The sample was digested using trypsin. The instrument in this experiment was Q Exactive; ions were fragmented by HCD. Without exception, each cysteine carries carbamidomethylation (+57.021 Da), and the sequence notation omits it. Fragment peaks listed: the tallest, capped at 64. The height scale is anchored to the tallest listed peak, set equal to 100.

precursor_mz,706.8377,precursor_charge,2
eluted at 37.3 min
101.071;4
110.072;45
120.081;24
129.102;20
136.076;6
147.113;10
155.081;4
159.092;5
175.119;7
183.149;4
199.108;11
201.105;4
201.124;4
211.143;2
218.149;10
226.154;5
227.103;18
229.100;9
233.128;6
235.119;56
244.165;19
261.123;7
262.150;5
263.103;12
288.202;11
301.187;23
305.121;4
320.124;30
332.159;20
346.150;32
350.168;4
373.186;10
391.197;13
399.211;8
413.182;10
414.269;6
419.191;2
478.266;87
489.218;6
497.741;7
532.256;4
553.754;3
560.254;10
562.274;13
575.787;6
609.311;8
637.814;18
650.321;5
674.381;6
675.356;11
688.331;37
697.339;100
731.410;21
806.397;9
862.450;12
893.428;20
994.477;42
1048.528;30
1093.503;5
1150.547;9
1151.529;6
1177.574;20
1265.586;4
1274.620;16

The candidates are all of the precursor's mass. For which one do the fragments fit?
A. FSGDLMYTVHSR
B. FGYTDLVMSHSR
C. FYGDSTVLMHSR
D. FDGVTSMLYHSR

Choice D, FDGVTSMLYHSR. Matched fragment ions of the b and y series: 6 for A, 5 for B, 5 for C and 15 for D.

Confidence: almost certain, 99%
Peak identities: 110.072 (imm. H), 120.081 (imm. F), 136.076 (imm. Y), 175.119 (y1), 262.150 (y2), 263.103 (b2), 320.124 (b3), 391.197 (a4), 399.211 (y3), 419.191 (b4), 497.741 (y8^2+), 562.274 (y4), 575.787 (y10^2+), 675.356 (y5), 806.397 (y6), 893.428 (y7), 994.477 (y8), 1151.529 (b10), 1265.586 (y11)